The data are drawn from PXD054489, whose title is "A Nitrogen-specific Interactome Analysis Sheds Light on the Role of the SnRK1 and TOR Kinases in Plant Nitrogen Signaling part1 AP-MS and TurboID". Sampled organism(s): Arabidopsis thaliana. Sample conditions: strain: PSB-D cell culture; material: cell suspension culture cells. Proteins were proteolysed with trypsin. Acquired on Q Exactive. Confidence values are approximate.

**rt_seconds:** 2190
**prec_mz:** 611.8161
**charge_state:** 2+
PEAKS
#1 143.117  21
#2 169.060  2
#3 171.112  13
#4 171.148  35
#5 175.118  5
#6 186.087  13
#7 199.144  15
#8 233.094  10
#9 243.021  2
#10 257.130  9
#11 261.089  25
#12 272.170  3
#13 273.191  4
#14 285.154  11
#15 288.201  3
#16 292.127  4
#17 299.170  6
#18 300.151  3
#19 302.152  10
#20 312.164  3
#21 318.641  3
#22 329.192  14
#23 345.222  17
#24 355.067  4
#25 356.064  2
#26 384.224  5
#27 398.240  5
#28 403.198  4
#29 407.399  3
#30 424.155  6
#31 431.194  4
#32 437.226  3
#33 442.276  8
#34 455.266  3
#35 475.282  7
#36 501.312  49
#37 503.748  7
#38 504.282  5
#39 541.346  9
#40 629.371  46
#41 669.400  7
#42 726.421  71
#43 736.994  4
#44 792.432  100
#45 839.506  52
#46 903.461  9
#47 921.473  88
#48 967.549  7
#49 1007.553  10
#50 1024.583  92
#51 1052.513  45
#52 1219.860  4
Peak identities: {"175.12": "y1 +R", "288.20": "y2 +L", "345.22": "y3 +G", "501.31": "y5 +GV", "629.37": "y6 +Q", "792.43": "y7 +Y", "921.47": "y8 +E", "1052.51": "y9 +M", "171.11": "b2 +GL", "302.15": "b3 +M", "431.19": "b4 +E", "903.46": "y8-H2O", "143.12": "a2", "403.20": "a4", "186.09": "int(QG)", "233.09": "int(ME-CO)", "261.09": "int(ME)", "285.15": "int(QGV)", "292.13": "int(YQ)", "424.16": "int(MEY)"}
Ranked matches:
1. GLMEYQGVGLR (very high)
Chemical formula: C53H87N15O16S; Monoisotopic mass: 1221.6176 Da; Explained intensity: 54%; Backbone bonds with an ion: 8 of 10; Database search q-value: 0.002; Specificity: one end was not made by the enzyme; Residues whose order the peaks leave open: G1-L2, G7-V8